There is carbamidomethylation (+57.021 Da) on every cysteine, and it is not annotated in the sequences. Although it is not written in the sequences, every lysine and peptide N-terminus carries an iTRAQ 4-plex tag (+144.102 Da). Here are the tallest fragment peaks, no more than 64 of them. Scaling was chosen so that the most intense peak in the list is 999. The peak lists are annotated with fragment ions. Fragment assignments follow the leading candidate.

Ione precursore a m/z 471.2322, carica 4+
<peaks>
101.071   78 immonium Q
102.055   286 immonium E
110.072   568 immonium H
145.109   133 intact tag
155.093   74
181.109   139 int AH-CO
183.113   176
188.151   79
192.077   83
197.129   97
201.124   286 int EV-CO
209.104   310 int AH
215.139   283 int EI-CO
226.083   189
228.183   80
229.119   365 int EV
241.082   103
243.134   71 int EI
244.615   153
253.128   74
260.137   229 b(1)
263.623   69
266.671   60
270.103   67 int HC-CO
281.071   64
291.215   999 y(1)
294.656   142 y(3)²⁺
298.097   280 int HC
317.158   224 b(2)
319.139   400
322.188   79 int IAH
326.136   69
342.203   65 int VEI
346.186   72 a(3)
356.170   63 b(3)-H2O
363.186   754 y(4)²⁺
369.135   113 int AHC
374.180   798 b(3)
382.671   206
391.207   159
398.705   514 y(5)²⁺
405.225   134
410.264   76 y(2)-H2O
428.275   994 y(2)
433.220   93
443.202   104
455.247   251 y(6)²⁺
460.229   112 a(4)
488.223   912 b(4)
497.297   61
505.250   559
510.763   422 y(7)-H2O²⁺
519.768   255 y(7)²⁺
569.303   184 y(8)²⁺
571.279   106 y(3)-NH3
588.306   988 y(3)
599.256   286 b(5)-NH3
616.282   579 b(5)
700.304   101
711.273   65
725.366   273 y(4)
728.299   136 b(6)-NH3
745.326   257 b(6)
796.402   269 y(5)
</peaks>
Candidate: N(+0.98)GGNQEVEIAHCHK
Conf.: 0.99
Competing matches: none in contention
PTMs: deamidation on N1 | Chemical formula: C72[13C]6H124N24[15N]2O26S | Matched intensity: 80% | Protein's organism: Mus musculus | Residues the ladder does not order: none

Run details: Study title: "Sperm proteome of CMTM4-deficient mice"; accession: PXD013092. The biological material was derived from Mus musculus. Sample conditions: material: sperm; itraq mix: Cmtm4 knockout and wild type. enzyme=trypsin. Acquired on Q Exactive.